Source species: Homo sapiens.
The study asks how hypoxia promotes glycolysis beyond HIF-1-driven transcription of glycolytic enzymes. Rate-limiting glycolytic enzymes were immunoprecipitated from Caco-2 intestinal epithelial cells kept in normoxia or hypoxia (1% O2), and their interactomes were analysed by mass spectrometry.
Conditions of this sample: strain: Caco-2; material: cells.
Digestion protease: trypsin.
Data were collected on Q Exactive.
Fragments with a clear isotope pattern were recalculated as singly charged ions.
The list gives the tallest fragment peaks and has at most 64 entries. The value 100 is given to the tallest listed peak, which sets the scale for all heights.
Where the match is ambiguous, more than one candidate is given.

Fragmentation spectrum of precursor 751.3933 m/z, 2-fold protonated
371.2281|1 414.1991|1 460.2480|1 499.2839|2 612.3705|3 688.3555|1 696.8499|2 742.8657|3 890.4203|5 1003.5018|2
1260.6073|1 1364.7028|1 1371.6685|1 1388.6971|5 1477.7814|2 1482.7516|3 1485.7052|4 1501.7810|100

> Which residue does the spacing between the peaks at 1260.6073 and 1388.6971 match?
Difference 128.0898, in line with lysine (K) (residue mass 128.0950).

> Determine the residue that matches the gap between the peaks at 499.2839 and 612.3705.
A gap of 113.0866 fits leucine or isoleucine (L/I), residue mass 113.0841.

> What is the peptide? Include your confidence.
LKEQISDIDDAVR
Confidence: 99%

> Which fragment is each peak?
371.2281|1[b3] 414.1991|1[unknown] 460.2480|1[y4] 499.2839|2[b4] 612.3705|3[b5] 688.3555|1[y6] 696.8499|2[unknown] 742.8657|3[unknown] 890.4203|5[y8] 1003.5018|2[y9]
1260.6073|1[y11] 1364.7028|1[unknown] 1371.6685|1[y12-NH3] 1388.6971|5[y12] 1477.7814|2[unknown] 1482.7516|3[unknown] 1485.7052|4[unknown] 1501.7810|100[precursor]

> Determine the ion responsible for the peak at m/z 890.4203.
Peak at m/z 890.4203, assigned y8: the last 8 residues (SDIDDAVR), charge 1+.

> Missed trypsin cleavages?
n = 1; after K2.

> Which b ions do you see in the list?
b3, b4 and b5.